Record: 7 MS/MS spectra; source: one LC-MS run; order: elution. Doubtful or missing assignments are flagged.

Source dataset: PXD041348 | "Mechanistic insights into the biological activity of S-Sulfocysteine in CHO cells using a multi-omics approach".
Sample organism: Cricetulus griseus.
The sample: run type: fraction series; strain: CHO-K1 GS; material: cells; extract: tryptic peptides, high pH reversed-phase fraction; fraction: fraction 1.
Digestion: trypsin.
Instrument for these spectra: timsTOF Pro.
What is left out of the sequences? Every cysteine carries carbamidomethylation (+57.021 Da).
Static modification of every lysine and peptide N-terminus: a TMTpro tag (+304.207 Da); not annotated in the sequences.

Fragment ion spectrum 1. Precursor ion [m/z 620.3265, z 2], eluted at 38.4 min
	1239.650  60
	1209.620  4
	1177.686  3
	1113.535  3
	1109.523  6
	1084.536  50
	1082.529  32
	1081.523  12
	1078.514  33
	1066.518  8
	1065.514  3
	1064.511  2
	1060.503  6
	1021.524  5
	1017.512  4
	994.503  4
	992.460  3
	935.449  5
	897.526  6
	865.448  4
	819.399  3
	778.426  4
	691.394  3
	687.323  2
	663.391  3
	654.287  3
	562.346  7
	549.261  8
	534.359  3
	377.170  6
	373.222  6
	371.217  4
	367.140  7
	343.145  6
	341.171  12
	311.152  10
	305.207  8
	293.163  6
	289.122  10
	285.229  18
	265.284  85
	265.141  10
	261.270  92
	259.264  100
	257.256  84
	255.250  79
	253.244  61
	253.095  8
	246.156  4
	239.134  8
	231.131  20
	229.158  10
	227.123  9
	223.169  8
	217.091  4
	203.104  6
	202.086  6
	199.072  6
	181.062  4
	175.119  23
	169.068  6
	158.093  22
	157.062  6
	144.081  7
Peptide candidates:
- SGLESSEAR (0.80)
Precursor neutral mass: 1238.638 Da
Fragment annotation: {"p": 1239.650, "y1": 175.119, "y1-NH3": 158.093, "y5": 549.261, "b3": 562.346, "b6": 865.448, "b7": 994.503, "y2": 246.156, "b5": 778.426, "b4": 691.394, "a3": 534.359}

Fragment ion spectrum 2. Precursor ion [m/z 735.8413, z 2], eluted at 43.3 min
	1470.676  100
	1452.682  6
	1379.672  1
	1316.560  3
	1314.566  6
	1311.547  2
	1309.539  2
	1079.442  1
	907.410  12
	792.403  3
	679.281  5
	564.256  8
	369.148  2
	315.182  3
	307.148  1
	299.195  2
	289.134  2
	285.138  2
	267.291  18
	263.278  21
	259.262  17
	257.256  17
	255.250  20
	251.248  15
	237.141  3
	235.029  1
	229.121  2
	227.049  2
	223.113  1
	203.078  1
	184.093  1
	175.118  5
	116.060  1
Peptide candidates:
- SGDLDDQTCR (0.90)
Matched intensity: 43% | Cleavages seen: 4 of 9 | Precursor neutral mass: 1469.668 Da
Fragment annotation: {"p": 1470.676, "y4": 564.256, "y5": 679.281, "y1": 175.118, "b5": 792.403, "y9": 1079.442}

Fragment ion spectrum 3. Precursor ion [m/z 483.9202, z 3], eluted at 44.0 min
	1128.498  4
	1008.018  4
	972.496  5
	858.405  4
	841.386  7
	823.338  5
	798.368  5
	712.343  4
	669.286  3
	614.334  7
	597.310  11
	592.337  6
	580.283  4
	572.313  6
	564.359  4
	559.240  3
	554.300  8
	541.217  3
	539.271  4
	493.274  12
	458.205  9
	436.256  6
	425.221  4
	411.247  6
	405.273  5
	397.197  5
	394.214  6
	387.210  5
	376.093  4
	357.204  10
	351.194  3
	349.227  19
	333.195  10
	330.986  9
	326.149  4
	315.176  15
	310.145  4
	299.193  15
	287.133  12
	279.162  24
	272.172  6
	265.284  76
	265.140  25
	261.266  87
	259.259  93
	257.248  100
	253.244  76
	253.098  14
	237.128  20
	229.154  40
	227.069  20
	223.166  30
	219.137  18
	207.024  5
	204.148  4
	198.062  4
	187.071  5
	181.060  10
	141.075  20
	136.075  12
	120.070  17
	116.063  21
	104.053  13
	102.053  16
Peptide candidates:
- MGVEDGERPR (0.80)
Precursor neutral mass: 1448.739 Da
Fragment annotation: {"y4++": 279.162, "imm. M": 104.053, "b2": 493.274, "y5-NH3": 597.310, "y5": 614.334, "y7-NH3": 841.386, "y2": 272.172, "y3-NH3": 411.247, "b1": 436.256, "b3": 592.337, "a3": 564.359, "y6-NH3": 712.343, "y7": 858.405}

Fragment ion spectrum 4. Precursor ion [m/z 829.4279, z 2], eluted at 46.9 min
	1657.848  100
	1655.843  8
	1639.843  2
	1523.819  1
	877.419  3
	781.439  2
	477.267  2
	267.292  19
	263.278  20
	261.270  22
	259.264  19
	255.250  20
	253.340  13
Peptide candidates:
- GDSPTDSQKD (0.60)
Precursor neutral mass: 1656.841 Da
Fragment annotation: {"p": 1657.848, "b6": 877.419, "y4": 781.439, "b2": 477.267}

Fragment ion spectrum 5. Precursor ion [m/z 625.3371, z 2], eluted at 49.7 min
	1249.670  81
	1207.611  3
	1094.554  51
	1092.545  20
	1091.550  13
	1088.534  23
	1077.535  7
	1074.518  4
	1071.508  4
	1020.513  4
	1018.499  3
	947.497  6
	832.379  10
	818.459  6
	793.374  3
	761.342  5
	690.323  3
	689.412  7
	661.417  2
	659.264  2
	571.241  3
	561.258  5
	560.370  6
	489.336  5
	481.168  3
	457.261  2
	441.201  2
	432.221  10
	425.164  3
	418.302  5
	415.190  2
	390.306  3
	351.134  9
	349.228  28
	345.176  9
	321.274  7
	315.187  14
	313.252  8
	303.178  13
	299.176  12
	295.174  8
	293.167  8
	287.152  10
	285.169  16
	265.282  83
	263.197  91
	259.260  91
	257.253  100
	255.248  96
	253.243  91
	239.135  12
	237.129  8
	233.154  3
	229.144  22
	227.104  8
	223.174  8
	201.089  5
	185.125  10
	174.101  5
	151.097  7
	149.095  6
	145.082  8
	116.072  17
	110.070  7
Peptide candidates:
- LAAEEEQR (0.80)
Precursor neutral mass: 1248.660 Da
Fragment annotation: {"p": 1249.670, "y2-H2O": 285.169, "y2": 303.178, "y7": 832.379, "y3": 432.221, "b4": 689.412, "b3": 560.370, "b6": 947.497, "b5": 818.459, "y4": 561.258, "b1": 418.302, "y6": 761.342, "b2": 489.336, "a1": 390.306, "y3-NH3": 415.190, "a4": 661.417}

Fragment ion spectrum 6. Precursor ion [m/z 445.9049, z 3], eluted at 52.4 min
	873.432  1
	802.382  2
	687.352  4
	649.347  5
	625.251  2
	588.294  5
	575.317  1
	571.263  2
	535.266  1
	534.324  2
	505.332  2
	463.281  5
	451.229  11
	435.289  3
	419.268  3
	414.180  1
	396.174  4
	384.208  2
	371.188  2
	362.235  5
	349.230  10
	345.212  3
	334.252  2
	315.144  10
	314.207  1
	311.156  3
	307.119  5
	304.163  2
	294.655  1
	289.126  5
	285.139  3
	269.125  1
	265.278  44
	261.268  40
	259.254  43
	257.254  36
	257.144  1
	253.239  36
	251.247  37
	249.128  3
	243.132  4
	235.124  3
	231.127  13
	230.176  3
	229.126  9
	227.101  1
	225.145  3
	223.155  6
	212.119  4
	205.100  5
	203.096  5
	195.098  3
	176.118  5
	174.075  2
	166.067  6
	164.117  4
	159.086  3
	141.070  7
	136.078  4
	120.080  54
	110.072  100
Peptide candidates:
- GTADVHFER (0.70)
Precursor neutral mass: 1334.693 Da
Fragment annotation: {"imm. H": 110.072, "imm. F": 120.080, "y3": 451.229, "b4": 649.347, "b1": 362.235, "y4": 588.294, "b2": 463.281, "y5": 687.352, "a2": 435.289, "y2": 304.163, "y4-NH3": 571.263, "y6": 802.382, "b3": 534.324, "y7": 873.432, "internal HFE": 414.180}

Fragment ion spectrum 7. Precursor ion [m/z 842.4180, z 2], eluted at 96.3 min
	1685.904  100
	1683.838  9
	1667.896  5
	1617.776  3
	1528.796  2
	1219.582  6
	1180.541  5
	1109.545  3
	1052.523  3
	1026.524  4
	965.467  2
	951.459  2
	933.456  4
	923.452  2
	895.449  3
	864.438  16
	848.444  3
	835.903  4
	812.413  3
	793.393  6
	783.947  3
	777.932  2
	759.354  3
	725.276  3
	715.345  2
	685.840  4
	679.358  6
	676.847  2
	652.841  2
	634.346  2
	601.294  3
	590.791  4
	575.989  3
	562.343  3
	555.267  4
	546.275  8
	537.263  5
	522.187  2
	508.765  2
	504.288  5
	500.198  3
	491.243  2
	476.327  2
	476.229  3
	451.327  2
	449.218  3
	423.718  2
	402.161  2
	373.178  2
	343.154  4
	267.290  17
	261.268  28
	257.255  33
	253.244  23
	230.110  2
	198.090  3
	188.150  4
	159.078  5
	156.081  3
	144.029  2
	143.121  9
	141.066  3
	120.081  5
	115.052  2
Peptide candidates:
- ASSEGGASTGAGLDSL (0.80)
Precursor neutral mass: 1682.821 Da
Fragment annotation: {"b7": 864.438, "p": 1683.838, "b12-H2O": 1219.582, "b4": 679.358, "b6": 793.393, "b8-H2O": 933.456, "b10": 1109.545, "b9": 1052.523, "b8": 951.459}